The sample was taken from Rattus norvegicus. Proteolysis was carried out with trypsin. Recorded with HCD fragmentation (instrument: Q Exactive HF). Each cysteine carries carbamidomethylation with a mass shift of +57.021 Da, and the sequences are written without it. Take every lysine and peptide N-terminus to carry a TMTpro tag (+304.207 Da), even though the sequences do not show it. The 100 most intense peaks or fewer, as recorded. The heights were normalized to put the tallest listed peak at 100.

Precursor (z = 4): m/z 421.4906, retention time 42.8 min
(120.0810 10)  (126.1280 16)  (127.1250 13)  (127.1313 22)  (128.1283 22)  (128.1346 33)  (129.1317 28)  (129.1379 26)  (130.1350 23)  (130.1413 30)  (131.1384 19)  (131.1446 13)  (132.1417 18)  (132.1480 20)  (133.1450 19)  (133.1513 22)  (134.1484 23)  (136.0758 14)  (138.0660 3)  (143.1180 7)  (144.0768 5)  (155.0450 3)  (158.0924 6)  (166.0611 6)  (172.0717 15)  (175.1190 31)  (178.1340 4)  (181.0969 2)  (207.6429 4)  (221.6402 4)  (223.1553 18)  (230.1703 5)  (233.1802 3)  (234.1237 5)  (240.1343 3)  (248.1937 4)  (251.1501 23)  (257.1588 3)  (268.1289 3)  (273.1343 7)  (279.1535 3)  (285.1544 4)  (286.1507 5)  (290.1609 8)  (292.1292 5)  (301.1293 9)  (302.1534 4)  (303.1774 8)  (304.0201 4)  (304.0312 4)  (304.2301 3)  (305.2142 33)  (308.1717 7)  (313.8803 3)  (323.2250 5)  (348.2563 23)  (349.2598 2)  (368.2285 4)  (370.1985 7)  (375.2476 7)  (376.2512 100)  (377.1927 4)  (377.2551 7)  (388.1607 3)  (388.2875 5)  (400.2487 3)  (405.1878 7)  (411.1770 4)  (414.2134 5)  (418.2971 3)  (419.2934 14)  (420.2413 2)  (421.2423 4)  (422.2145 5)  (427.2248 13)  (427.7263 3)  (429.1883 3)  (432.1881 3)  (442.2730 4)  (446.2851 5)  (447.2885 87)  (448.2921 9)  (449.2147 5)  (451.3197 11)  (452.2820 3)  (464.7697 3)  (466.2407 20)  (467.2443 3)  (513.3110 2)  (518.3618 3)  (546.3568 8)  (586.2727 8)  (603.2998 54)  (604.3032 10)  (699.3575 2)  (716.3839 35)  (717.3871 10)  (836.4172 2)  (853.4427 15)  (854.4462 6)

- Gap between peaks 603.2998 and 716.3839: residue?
  Here the gap is 113.0841, a match for leucine or isoleucine (L/I) with its residue mass of 113.0841.

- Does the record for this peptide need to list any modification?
  No, none.

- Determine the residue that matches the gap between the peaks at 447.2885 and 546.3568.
  A residue mass of 99.0684, that of valine (V), matches the observed gap of 99.0683.

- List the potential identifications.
  AAVNGIHLHYQR
Confidence in the match: 99%

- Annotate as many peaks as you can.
  reporter ion at 126.1280; reporter ion at 127.1250; reporter ion at 127.1313; reporter ion at 128.1283; reporter ion at 128.1346; reporter ion at 129.1317; reporter ion at 129.1379; reporter ion at 130.1350; reporter ion at 130.1413; reporter ion at 131.1384; reporter ion at 131.1446; reporter ion at 132.1417; reporter ion at 132.1480; reporter ion at 133.1450; reporter ion at 133.1513; reporter ion at 134.1484; immonium Y at 136.0758; int(NG-28) at 144.0768; y1-17 at 158.0924; int(NG) at 172.0717; y1 at 175.1190; int(IH-28) at 223.1553; int(IH) at 251.1501; int(HY-28) at 273.1343; y6^3+ at 285.1544; y2-17 at 286.1507; int(YQ) at 292.1292; int(HY) at 301.1293; y4^2+ at 302.1534; y2 at 303.1774; cleaved tag at 305.2142; int(GIH) at 308.1717; a1 at 348.2563; a1 isotope at 349.2598; b1 at 376.2512; b1 isotope at 377.2551; int(LHY) at 414.2134; a2 at 419.2934; int(NGIH) at 422.2145; y6^2+ at 427.2248; y6^2+ isotope at 427.7263; int(HYQ) at 429.1883; b2 at 447.2885; b2 isotope at 448.2921; y3-17 at 449.2147; y3 at 466.2407; y3 isotope at 467.2443; a3 at 518.3618; b3 at 546.3568; y4-17 at 586.2727; y4 at 603.2998; y4 isotope at 604.3032; y5-17 at 699.3575; y5 at 716.3839; y5 isotope at 717.3871; y6-17 at 836.4172; y6 at 853.4427; y6 isotope at 854.4462

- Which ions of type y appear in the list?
  y1, y2, y3, y4, y5 and y6.

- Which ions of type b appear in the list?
  b1, b2 and b3.

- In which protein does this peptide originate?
  Biphenyl hydrolase like (Bphl, F7FBS0), residues 44 to 55.

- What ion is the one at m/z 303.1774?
  The ion y2 gives the peak at m/z 303.1774; it corresponds to the last 2 residues (QR), charge 1+.